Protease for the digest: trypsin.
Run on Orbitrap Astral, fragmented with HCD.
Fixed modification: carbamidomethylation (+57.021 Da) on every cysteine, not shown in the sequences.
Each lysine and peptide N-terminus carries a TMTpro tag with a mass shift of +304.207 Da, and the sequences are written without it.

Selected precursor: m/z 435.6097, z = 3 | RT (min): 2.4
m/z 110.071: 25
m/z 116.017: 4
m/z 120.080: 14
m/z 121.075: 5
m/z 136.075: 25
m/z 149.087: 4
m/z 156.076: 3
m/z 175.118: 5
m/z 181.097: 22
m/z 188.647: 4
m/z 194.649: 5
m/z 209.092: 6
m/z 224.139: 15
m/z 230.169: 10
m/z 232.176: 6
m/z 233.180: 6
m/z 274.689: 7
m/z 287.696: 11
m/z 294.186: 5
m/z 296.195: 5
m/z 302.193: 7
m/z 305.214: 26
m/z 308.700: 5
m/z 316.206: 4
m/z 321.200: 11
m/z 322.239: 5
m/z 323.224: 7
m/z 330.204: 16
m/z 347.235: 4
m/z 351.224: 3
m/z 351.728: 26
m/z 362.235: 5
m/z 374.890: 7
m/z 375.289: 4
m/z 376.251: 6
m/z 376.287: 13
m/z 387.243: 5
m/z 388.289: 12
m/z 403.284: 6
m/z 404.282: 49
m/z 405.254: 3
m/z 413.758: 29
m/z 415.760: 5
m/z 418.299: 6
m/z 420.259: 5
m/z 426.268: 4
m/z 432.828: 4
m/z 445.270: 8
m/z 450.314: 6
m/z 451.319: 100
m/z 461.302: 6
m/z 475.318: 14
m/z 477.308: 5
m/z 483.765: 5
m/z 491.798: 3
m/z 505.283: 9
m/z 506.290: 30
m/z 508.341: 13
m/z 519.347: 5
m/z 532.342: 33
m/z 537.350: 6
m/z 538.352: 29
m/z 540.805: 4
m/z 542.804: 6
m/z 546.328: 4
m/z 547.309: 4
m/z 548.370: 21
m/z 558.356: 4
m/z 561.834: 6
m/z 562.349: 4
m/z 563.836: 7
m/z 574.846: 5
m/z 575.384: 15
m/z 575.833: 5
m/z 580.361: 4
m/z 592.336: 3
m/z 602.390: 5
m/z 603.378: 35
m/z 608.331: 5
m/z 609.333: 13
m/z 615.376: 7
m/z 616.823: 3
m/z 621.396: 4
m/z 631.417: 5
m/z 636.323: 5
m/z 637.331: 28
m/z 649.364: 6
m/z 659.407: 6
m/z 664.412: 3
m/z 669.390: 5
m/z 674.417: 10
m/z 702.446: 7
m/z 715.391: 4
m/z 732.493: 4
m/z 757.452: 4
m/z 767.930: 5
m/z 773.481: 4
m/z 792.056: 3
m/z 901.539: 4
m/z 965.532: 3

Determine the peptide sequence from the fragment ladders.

Precursor m/z = 435.6097, charge = 3+, neutral mass = 1303.807 Da.

We read the y series from the C-terminus, starting from water plus a proton (19.018):
y1 451.319: +432.301 = K(+304.21)
y2 548.370: +97.051 = P
y3 631.417: +83.047 = T(-18.01)
y4 702.446: +71.029 = A
y5 773.481: +71.035 = A
y ion 901.539: +128.058 = a gap (could be Q, or A + G, in either order)
From the last y ion to the whole peptide (MH+): 403.28 = V with the terminal +304.21

We read the b series from the N-terminus, starting from a proton (1.007):
b1 404.282: +403.275 = V with the terminal +304.21
b2 475.318: +71.036 = A
b3 532.342: +57.024 = G
b4 603.378: +71.036 = A
b5 674.417: +71.039 = A
b6 757.452: +83.035 = T(-18.01)
Delta (MH+ - H2O - last b): 529.35 = a gap (could be K(+304.21) + P, in either order)

Result: VAGAAT(-18.01)PK, 1303.811 Da (calculated).

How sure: 0.90
Fragment assignments:
ion	m/z
y1	451.319
y2	548.370
y2++	274.689
y3	631.417
y3++	316.206
y4	702.446
y4++	351.728
y5	773.481
y5++	387.243
y6++	415.760
y7	901.539
b1	404.282
b2	475.318
b3	532.342
b4	603.378
b5	674.417
b6	757.452
a1	376.287
a4	575.384
cleaved tag	305.214